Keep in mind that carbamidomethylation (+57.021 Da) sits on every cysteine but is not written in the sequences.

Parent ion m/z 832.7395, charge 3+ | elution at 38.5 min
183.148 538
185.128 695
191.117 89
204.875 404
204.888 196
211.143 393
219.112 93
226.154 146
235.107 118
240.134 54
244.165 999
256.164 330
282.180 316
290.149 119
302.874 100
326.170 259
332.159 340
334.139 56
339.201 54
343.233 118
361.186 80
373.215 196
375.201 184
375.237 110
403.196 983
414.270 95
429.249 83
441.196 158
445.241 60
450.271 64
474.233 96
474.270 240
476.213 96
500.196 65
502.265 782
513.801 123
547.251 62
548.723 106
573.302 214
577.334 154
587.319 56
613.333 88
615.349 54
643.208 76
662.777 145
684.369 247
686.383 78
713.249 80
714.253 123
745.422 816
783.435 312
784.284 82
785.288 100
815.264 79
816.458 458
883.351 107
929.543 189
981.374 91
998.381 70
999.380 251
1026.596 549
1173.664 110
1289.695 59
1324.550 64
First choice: IAAFADAAVDPIDFPLAPAYAVPK plus an iron(III) ion in place of three protons (+52.911 Da), site not determined - 90%
Protein: Acetyl-CoA acetyltransferase, mitochondrial (Acat1, Q8QZT1)
Protein positions: 309-332
Taxon: Mus musculus
Precursor neutral mass: 2495.197 Da
Peak identities:
| m/z | ion |
|---|---|
| 185.128 | b2 |
| 226.154 | y2-H2O |
| 240.134 | internal APA |
| 244.165 | y2 |
| 256.164 | b3 |
| 282.180 | internal PLA |
| 290.149 | internal AAF |
| 326.170 | internal DPI |
| 332.159 | internal PAY |
| 343.233 | y3 |
| 361.186 | internal AAFA |
| 373.215 | y7 2+ |
| 403.196 | internal APAY |
| 414.270 | y4 |
| 429.249 | internal FPLA |
| 441.196 | internal DPID |
| 450.271 | internal PLAPA |
| 474.270 | b5 |
| 502.265 | internal PAYAV |
| 513.801 | y10 2+ |
| 577.334 | y5 |
| 613.333 | internal PLAPAY |
| 713.249 | b7 |
| 745.422 | y7 |
| 784.284 | b8 |
| 816.458 | y8 |
| 883.351 | b9 |
| 929.543 | y9 |
| 998.381 | b10 |
| 1026.596 | y10 |
| 1173.664 | y11 |

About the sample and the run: Sample: Mus musculus. The sample: genotype: wild type; treatment: anti-MCCA antibody pull-down. Digestion: trypsin. Peptides were fragmented with HCD and the spectra were recorded on Q Exactive.